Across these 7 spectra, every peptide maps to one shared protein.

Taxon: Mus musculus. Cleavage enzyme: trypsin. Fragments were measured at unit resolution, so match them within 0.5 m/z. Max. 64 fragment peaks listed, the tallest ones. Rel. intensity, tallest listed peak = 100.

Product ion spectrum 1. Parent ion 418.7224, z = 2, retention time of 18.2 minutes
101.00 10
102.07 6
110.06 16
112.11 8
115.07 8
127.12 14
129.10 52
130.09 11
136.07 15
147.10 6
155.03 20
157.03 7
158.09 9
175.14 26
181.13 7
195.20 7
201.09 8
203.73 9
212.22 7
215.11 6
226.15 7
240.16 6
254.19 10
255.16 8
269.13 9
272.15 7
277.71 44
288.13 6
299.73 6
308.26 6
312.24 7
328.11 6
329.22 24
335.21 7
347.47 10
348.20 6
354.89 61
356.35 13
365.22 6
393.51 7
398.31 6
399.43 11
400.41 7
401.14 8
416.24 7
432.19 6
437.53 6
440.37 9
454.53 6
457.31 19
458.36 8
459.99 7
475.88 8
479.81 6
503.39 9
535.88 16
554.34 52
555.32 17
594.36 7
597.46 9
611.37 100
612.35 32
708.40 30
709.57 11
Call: GAPGPQGPR (confidence 0.99)
What each peak is:
175.14 → y1 +R
272.15 → y2 +P
329.22 → y3 +G
457.31 → y4 +Q
554.34 → y5 +P
277.71 → y5^2
611.37 → y6 +G
708.40 → y7 +P
354.89 → y7^2
129.10 → b2 +GA
226.15 → b3 +P
158.09 → y1-NH3
254.19 → y2-H2O
312.24 → y3-NH3
594.36 → y6-NH3
101.00 → a2
555.32 → y5+i
612.35 → y6+i
709.57 → y7+i

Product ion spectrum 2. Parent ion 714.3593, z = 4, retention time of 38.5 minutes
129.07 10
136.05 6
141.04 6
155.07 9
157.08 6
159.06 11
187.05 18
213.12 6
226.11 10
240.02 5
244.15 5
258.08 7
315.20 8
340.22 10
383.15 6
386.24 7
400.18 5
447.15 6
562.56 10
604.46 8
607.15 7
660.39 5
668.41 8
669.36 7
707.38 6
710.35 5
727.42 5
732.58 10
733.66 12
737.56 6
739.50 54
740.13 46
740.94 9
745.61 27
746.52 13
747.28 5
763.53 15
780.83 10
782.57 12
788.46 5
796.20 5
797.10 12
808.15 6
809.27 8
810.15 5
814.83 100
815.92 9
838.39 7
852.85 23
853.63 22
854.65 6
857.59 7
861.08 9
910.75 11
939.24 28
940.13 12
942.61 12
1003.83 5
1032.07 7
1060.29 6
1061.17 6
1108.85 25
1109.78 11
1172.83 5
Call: GEVGAPGAPGGKGDSGAPGERGPPGTAGIPGAR (confidence 0.98)
What each peak is:
400.18 → y4
668.41 → y14^2
745.61 → y16^2 +PG
780.83 → y17^2 +A
809.27 → y18^2 +G
852.85 → y19^2 +S
910.75 → y20^2 +D
939.24 → y21^2 +G
1060.29 → y24^2 +GGK
1108.85 → y25^2 +P
739.50 → y25^3
1172.83 → y27^2 +GA
814.83 → y28^3 +P
187.05 → b2 +GE
157.08 → y1-H2O
383.15 → y4-NH3
159.06 → a2
258.08 → a3
315.20 → a4
386.24 → a5

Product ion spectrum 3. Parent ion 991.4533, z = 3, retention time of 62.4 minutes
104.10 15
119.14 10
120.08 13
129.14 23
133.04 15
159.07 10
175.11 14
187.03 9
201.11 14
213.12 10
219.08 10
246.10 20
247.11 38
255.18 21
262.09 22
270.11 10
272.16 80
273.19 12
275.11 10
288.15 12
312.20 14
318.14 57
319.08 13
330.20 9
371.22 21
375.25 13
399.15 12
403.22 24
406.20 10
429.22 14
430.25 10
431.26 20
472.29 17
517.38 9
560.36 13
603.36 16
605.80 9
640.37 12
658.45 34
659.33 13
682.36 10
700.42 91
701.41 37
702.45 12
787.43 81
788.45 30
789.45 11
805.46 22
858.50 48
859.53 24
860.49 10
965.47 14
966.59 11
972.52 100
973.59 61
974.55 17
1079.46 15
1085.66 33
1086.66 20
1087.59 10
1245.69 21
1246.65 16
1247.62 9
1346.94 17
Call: MDAIKVFC[+57.0215]NMETGETC[+57.0215]INASPMTVPR (confidence 0.99)
What each peak is:
175.11 → y1 +R
272.16 → y2 +P
371.22 → y3 +V
472.29 → y4 +T
603.36 → y5 +M
700.42 → y6 +P
787.43 → y7 +S
858.50 → y8 +A
972.52 → y9 +N
1085.66 → y10 +I
1245.69 → y11 +C[+57.0215]
247.11 → b2 +MD
318.14 → b3 +A
431.26 → b4 +I
658.45 → b6 +KV
805.46 → b7 +F
965.47 → b8 +C[+57.0215]
1079.46 → b9 +N
605.80 → b10^2 +M
255.18 → y2-NH3
682.36 → y6-H2O
640.37 → b6-H2O
219.08 → a2
403.22 → b7^2 or a4
104.10 → Imm-M
120.08 → Imm-F
659.33 → b6+i
701.41 → y6+i
788.45 → y7+i
859.53 → y8+i
966.59 → b8+i
973.59 → y9+i
1086.66 → y10+i
1246.65 → y11+i

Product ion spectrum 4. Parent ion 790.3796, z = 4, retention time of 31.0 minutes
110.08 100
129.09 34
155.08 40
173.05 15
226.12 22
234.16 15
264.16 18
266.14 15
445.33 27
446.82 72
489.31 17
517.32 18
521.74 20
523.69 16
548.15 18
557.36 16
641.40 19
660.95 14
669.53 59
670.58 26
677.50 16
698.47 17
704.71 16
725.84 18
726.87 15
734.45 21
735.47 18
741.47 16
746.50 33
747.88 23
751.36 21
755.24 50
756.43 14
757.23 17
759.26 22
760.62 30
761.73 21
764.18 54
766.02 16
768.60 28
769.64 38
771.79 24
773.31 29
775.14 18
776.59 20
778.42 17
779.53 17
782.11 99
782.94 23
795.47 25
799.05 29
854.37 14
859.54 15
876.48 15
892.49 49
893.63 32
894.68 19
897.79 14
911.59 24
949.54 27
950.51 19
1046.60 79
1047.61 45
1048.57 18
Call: DGSPGGKGDRGENGSPGAPGAPGHPGPPGPVGPSGK (confidence 0.99)
What each peak is:
445.33 → y5
641.40 → y7 +PV
698.47 → y8 +G
795.47 → y9 +P
892.49 → y10 +P
446.82 → y10^2
949.54 → y11 +G
1046.60 → y12 +P
669.53 → y15^2 +PGH
782.11 → y18^2 +PGA
854.37 → y29^3
173.05 → b2 +DG
557.36 → b12^2
799.05 → b18^2
911.59 → b21^2 +PGA
129.09 → y1-H2O
778.42 → y9-NH3
155.08 → b2-H2O
110.08 → Imm-H
893.63 → y10+i
950.51 → y11+i
1047.61 → y12+i

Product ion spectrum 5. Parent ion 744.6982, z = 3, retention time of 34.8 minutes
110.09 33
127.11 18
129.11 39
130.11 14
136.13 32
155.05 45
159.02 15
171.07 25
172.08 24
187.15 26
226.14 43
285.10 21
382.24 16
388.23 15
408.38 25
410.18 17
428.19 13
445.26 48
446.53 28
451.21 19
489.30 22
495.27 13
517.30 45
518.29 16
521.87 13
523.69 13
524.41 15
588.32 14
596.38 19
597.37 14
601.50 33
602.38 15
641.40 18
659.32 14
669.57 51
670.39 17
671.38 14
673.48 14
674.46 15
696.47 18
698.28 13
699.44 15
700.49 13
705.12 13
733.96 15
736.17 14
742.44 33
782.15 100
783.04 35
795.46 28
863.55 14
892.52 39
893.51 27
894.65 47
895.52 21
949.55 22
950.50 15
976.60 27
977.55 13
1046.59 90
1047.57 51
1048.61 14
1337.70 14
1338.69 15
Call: GENGSPGAPGAPGHPGPPGPVGPSGK (confidence 0.99)
What each peak is:
388.23 → y4
445.26 → y5 +G
641.40 → y7 +PV
698.28 → y8 +G
795.46 → y9 +P
892.52 → y10 +P
949.55 → y11 +G
1046.59 → y12 +P
1337.70 → y15 +PGH
669.57 → y15^2
705.12 → y16^2 +A
489.30 → y17^3 +G
782.15 → y18^2 +P
521.87 → y18^3
129.11 → y1-H2O
159.02 → a2
187.15 → b2 or y2-NH3
428.19 → b5-NH3 or y5-NH3
894.65 → y21^2 or b21^2
110.09 → Imm-H
893.51 → y10+i
950.50 → y11+i
1047.57 → y12+i

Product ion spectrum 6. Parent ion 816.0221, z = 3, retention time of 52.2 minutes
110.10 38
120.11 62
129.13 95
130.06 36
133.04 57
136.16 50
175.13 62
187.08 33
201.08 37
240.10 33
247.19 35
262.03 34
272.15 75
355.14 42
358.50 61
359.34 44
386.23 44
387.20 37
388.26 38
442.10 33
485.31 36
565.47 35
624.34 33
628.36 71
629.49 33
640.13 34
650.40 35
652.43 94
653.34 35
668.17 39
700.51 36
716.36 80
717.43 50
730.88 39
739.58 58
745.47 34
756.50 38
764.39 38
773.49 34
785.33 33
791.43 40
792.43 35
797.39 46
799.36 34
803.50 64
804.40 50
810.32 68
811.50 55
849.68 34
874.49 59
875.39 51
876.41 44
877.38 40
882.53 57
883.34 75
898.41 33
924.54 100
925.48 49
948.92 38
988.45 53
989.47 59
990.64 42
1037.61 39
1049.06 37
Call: VFC[+57.0215]NM[+15.9949]ETGETC[+57.0215]INASPM[+15.9949]TVPR (confidence 0.99)
What each peak is:
175.13 → y1 +R
272.15 → y2 +P
716.36 → y6
803.50 → y7 +S
874.49 → y8 +A
988.45 → y9 +N
247.19 → b2 +VF
668.17 → b5 +C[+57.0215]NM[+15.9949]
797.39 → b6 +E
898.41 → b7 +T
810.32 → precursor-H2O^3
120.11 → Imm-F

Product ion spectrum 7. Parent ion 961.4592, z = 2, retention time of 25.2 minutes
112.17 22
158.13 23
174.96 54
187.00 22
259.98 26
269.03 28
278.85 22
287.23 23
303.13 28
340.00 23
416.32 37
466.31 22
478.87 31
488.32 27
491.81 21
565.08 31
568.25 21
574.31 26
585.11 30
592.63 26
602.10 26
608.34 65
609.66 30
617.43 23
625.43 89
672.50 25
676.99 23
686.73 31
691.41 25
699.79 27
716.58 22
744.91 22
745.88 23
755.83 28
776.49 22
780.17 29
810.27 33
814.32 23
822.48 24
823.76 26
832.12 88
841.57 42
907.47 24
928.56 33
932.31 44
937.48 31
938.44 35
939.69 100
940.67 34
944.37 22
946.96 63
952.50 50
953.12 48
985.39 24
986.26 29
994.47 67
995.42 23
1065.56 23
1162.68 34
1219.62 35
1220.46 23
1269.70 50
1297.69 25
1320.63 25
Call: SGDRGETGPAGPSGAPGPAGAR (confidence 0.99)
What each peak is:
174.96 → y1 +R
303.13 → y3 +GA
625.43 → y7
937.48 → y11
994.47 → y12 +G
1065.56 → y13 +A
1162.68 → y14 +P
1219.62 → y15 +G
1320.63 → y16 +T
832.12 → y19^2 +RGE
259.98 → b3 +SGD
416.32 → b4 +R
602.10 → b6 +GE
928.56 → b10
985.39 → b11 +G
1297.69 → b15
158.13 → y1-NH3
822.48 → y10-H2O
574.31 → a6
585.11 → b6-NH3 or b13^2
952.50 → precursor-H2O^2
995.42 → y12+i
1220.46 → y15+i

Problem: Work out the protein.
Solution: Collagen alpha-1(III) chain (Col3a1, P08121).

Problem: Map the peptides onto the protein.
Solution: GEVGAPGAPGGKGDSGAPGERGPPGTAGIPGAR (662-694), DGSPGGKGDRGENGSPGAPGAPGHPGPPGPVGPSGK (1024-1059), GENGSPGAPGAPGHPGPPGPVGPSGK (1034-1059), SGDRGETGPAGPSGAPGPAGAR (1060-1081), GAPGPQGPR (1082-1090), MDAIKVFCNMETGETCINASPMTVPR (1285-1310), VFCNMETGETCINASPMTVPR (1290-1310).

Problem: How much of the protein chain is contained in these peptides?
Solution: Of the 1464 residues in the protein, the peptides cover 126, or 9%.